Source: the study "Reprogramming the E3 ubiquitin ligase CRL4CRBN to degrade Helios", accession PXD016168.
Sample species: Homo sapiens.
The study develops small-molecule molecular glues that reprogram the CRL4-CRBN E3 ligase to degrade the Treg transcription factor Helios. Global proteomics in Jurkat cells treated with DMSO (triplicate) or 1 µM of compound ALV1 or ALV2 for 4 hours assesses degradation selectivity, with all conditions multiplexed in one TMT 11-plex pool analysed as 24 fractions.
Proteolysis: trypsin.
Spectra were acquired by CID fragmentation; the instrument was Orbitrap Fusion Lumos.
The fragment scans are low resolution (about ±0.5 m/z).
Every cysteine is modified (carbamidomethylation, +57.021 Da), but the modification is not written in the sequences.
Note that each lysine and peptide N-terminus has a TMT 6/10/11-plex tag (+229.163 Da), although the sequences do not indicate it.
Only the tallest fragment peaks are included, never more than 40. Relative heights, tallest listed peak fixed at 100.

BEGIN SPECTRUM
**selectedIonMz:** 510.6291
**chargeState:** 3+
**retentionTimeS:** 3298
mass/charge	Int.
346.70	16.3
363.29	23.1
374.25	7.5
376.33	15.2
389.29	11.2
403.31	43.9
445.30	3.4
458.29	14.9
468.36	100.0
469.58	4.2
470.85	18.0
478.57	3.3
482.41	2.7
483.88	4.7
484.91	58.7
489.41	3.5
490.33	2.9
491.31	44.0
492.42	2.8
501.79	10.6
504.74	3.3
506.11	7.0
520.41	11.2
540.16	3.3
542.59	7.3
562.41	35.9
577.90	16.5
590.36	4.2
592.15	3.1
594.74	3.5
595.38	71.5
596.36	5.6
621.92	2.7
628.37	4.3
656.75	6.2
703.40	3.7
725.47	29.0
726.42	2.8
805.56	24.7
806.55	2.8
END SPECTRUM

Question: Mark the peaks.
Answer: {"376.33": "y1", "491.31": "y2", "562.41": "y3", "725.47": "y4", "363.29": "y4^2+", "468.36": "y6^2+", "482.41": "b2", "595.38": "b3", "346.70": "b4^2+", "805.56": "b5", "403.31": "b5^2+", "484.91": "b6^2+", "520.41": "b7^2+", "577.90": "b8^2+", "492.42": "y2 isotope", "596.36": "b3 isotope", "726.42": "y4 isotope", "806.55": "b5 isotope"}

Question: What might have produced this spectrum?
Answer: HDIPIYADK [99%]

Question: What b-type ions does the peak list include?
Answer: b2, b3, b4, b5, b6, b7 and b8.

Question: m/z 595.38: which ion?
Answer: Assignment for m/z 595.38: b3, i.e. the first 3 residues (HDI), charge 1+.

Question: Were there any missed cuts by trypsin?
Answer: No missed cleavages.